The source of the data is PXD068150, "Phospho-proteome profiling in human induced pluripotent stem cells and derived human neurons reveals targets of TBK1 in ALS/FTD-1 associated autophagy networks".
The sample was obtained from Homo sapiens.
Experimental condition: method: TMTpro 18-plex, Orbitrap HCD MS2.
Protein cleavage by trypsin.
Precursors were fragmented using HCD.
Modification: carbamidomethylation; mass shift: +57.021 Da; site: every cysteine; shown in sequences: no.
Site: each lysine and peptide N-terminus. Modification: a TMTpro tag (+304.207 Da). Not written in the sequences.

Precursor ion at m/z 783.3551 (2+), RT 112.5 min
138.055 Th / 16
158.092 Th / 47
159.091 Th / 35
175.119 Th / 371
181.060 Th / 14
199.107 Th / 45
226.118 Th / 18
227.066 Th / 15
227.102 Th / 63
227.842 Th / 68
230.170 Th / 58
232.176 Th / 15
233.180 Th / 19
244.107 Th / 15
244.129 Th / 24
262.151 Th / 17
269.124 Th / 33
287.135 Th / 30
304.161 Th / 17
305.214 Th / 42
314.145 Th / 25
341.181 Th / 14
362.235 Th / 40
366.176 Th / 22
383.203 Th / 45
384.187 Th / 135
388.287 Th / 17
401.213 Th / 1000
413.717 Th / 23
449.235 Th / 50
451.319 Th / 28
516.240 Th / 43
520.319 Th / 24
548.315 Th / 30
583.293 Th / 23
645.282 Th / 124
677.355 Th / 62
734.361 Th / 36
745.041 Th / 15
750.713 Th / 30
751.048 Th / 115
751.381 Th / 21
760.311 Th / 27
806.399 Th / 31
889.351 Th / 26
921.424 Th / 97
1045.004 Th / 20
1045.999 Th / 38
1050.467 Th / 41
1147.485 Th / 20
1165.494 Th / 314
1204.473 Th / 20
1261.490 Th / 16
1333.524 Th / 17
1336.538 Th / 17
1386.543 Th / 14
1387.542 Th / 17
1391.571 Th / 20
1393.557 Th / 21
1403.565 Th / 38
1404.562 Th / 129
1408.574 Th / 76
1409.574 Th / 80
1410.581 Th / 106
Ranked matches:
* GWEEDEDPER	99%
PTMs: only the fixed ones
Calculated mass: 1564.6966 Da
Precursor mass error: -0.6 ppm
Bonds covered: 9 of 9
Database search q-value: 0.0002
Protein: U4/U6.U5 tri-snRNP-associated protein 1 (SART1, O43290)
Ions assigned:
138.055 Th / 16 [none]
158.092 Th / 47 [y1-NH3]
159.091 Th / 35 [imm(W)]
175.119 Th / 371 [y1]
181.060 Th / 14 [none]
199.107 Th / 45 [internal-PE-CO]
226.118 Th / 18 [none]
227.066 Th / 15 [none]
227.102 Th / 63 [internal-PE]
227.842 Th / 68 [none]
230.170 Th / 58 [none]
232.176 Th / 15 [none]
233.180 Th / 19 [none]
244.107 Th / 15 [none]
244.129 Th / 24 [none]
262.151 Th / 17 [none]
269.124 Th / 33 [none]
287.135 Th / 30 [y2-NH3]
304.161 Th / 17 [y2]
305.214 Th / 42 [tag ion]
314.145 Th / 25 [none]
341.181 Th / 14 [none]
362.235 Th / 40 [b1]
366.176 Th / 22 [none]
383.203 Th / 45 [y3-H2O]
384.187 Th / 135 [y3-NH3]
388.287 Th / 17 [none]
401.213 Th / 1000 [y3]
413.717 Th / 23 [none]
449.235 Th / 50 [none]
451.319 Th / 28 [none]
516.240 Th / 43 [y4]
520.319 Th / 24 [a2]
548.315 Th / 30 [b2]
583.293 Th / 23 [none]
645.282 Th / 124 [y5]
677.355 Th / 62 [b3]
734.361 Th / 36 [none]
745.041 Th / 15 [none]
750.713 Th / 30 [none]
751.048 Th / 115 [none]
751.381 Th / 21 [none]
760.311 Th / 27 [y6]
806.399 Th / 31 [b4]
889.351 Th / 26 [y7]
921.424 Th / 97 [b5]
1045.004 Th / 20 [none]
1045.999 Th / 38 [none]
1050.467 Th / 41 [b6]
1147.485 Th / 20 [b7-H2O]
1165.494 Th / 314 [b7]
1204.473 Th / 20 [y9]
1261.490 Th / 16 [none]
1333.524 Th / 17 [none]
1336.538 Th / 17 [none]
1386.543 Th / 14 [none]
1387.542 Th / 17 [none]
1391.571 Th / 20 [none]
1393.557 Th / 21 [none]
1403.565 Th / 38 [none]
1404.562 Th / 129 [none]
1408.574 Th / 76 [none]
1409.574 Th / 80 [none]
1410.581 Th / 106 [none]